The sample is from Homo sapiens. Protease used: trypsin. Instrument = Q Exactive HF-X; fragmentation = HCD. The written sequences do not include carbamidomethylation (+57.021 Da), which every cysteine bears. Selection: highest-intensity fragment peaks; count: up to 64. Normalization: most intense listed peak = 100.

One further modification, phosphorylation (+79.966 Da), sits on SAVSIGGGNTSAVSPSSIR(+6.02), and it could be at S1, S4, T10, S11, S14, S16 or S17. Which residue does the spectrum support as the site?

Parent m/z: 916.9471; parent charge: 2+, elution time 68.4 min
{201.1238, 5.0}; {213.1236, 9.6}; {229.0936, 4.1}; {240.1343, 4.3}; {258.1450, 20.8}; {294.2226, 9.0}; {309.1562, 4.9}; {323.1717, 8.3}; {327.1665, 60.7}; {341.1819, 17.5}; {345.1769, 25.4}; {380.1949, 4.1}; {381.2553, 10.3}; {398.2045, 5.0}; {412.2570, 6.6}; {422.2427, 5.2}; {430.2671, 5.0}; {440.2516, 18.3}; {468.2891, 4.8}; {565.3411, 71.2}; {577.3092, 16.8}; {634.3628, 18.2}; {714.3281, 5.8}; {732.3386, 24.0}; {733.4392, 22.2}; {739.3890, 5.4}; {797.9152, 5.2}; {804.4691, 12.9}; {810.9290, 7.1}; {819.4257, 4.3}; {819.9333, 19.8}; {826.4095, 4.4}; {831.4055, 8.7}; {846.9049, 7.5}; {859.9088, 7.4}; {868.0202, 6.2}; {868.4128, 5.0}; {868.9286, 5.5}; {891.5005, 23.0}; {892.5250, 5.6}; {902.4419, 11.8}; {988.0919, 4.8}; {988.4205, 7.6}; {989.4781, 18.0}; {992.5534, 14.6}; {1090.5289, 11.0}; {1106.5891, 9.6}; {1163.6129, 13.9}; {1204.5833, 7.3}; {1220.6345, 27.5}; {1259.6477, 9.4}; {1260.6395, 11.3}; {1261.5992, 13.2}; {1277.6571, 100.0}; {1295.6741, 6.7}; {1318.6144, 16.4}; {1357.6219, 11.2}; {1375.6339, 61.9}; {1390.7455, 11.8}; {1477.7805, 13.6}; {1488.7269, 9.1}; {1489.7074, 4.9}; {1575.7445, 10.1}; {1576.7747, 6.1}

y4+ at 468.2891 and y5+ at 565.3411 can be matched with the modification on S14, but not with it on S16. The ion evidence from y6+ at 732.3386, y7+ at 831.4055 and y8+ at 902.4419 matches a modified S14 and not a modification on S11. A fit to y3+ at 381.2553, y4+ at 468.2891 and y5+ at 565.3411 is obtained with S14 and not with S17. Modification site S14, peptide SAVSIGGGNTSAVS(+79.97)PSSIR(+6.02).

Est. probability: 99%
Assignments: 1277.6571 [y14-H3PO4+]; 565.3411 [y5+]; 1375.6339 [y14+]; 327.1665 [b4-H2O+]; 1220.6345 [y13-H3PO4+]; 345.1769 [b4+]; 732.3386 [y6+]; 891.5005 [y9-H3PO4+]; 733.4392 [y7-H3PO4+]; 258.1450 [b3+]; 440.2516 [b5-H2O+]; 634.3628 [y6-H3PO4+]; 989.4781 [y9+]; 1318.6144 [y13+]; 992.5534 [y10-H3PO4+]; 1163.6129 [y12-H3PO4+]; 1477.7805 [y16-H3PO4+]; 1261.5992 [y12+]; 804.4691 [y8-H3PO4+]; 902.4419 [y8+]; 1390.7455 [y15-H3PO4+]; 1357.6219 [y14-H2O+]; 1090.5289 [y10+]; 381.2553 [y3+]; 1575.7445 [y16+]; 1106.5891 [y11-H3PO4+]; 1488.7269 [y15+]; 294.2226 [y2+]; 831.4055 [y7+]; 1204.5833 [y11+]; 714.3281 [y6-H2O+]; 739.3890 [y16-H3PO4++]; 201.1238 [int(SI)]; 468.2891 [y4+]; 826.4095 [b10-H2O+]; 240.1343 [b3-H2O+]; 229.0936 [int(GGN)]